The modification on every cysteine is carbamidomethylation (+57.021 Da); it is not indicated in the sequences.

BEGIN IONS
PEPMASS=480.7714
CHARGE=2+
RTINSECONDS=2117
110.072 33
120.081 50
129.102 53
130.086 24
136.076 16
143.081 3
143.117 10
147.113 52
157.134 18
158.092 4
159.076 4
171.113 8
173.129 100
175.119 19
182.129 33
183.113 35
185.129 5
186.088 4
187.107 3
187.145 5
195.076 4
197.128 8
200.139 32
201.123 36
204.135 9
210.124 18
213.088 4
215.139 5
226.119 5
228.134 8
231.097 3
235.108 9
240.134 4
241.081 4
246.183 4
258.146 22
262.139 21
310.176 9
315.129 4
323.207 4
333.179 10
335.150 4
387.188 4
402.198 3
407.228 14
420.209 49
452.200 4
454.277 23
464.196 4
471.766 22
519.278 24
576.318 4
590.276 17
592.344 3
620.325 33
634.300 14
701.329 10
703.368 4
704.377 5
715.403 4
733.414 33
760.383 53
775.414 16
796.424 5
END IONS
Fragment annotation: {"y1 +K": 147.113, "y2 +D": 262.139, "y3 +A": 333.179, "y4 +S": 420.209, "y5 +V": 519.278, "y6 +T": 620.325, "y7 +L": 733.414, "b2 +QV": 228.134, "y1-18": 129.102, "y1-17": 130.086, "y4-18": 402.198, "y7-18": 715.403, "b2-18": 210.124, "b3-18": 323.207, "b8-18": 796.424, "a2": 200.139, "precursor-18^2": 471.766, "int. VSA-18": 240.134, "int. VSA": 258.146}
Match: QVLTVSADK
Certainty: 99%
Runners-up: none in contention
Mods: none
Precursor mass error: -0.5 ppm
Explained intensity: 40%
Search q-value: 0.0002
From protein: Uncharacterized protein (A0A3Q7FW21)
Organism: Solanum lycopersicum
Order not fixed by the main ion series: Q1-V2

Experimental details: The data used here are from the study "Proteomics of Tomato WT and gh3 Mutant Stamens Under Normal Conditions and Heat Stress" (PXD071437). organism=Solanum lycopersicum. Recorded for this sample: strain: Micro-Tom; material: stamens from 10 mm floral buds. Protease used: trypsin. Instrument: Q Exactive.